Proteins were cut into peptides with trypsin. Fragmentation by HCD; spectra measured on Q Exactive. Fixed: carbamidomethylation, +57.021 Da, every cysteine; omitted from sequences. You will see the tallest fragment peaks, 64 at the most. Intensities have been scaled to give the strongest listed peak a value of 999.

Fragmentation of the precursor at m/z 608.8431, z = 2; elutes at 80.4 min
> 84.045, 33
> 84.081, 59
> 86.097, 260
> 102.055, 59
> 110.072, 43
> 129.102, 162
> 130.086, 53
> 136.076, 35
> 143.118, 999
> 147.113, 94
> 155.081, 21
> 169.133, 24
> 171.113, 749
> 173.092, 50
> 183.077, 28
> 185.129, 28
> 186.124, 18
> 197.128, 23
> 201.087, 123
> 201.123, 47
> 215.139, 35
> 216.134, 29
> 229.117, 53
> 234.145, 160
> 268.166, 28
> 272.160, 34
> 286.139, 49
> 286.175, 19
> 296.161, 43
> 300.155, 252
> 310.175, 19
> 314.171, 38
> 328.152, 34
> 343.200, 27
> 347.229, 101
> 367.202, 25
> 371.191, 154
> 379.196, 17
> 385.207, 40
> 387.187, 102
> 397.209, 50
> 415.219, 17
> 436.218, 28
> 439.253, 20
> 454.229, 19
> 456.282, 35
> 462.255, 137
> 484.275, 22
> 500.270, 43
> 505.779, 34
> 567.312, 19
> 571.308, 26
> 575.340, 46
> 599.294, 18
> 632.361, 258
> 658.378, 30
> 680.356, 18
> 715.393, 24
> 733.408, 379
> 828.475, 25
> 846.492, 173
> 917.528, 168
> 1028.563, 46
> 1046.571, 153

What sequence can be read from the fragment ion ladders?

The precursor at m/z 608.8431, charge 2+, has a neutral mass of 1215.672 Da.

y series from the C-terminal end, starting value H2O + H+ (19.018):
y1 147.113: +128.095 = K
y2 234.145: +87.032 = S
y3 347.229: +113.084 = L/I
y4 462.255: +115.026 = D
y5 575.340: +113.085 = L/I
y6 632.361: +57.021 = G
y7 733.408: +101.047 = T
y8 846.492: +113.084 = L/I
y9 917.528: +71.036 = A
y10 1046.571: +129.043 = E
From the last y ion to the intact peptide (MH+): 170.11 = a gap consistent with A + V, or G + L/I

b ions: N-terminus first, starting mass one proton (1.007):
b2 171.113: +170.106 = a gap consistent with A + V, or G + L/I
b3 300.155: +129.042 = E
b4 371.191: +71.036 = A
b5 484.275: +113.084 = L/I

Result: [170.106 Da]EALTGLDLSK, incomplete where a mass is shown. Each L may be isoleucine.

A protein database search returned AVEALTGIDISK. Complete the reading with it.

AV accounts for the 170.106 gap (calc. 170.106).
Peptide mass: 1215.671 Da (calculated).

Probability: 99%
Annotation: a2 (143.118); b2 (171.113); y7 (733.408); Imm-L/I (86.097); y6 (632.361); b3 (300.155); y8 (846.492); y9 (917.528); y1-H2O (129.102); y2 (234.145); b4 (371.191); y10 (1046.571); y4 (462.255); internal EA (201.087); internal TGID (387.187); y3 (347.229); y1 (147.113); Imm-K-NH3 (84.081); Imm-E (102.055); y1-NH3 (130.086); internal VE (229.117); internal EA-CO (173.092); internal GID (286.139); internal IS (201.123); y10-H2O (1028.563); y5 (575.340); internal EAL-H2O (296.161); internal EAL (314.171); internal LT (215.139); a5 (456.282); a3 (272.160); Imm-E-H2O (84.045); y2-H2O (216.134); internal EA-H2O (183.077); internal AL (185.129); internal ALT-H2O (268.166); a4 (343.200); y8-H2O (828.475); y7-H2O (715.393); internal LT-H2O (197.128); b5 (484.275); internal ALT (286.175); b6-H2O (567.312); internal EALT (415.219)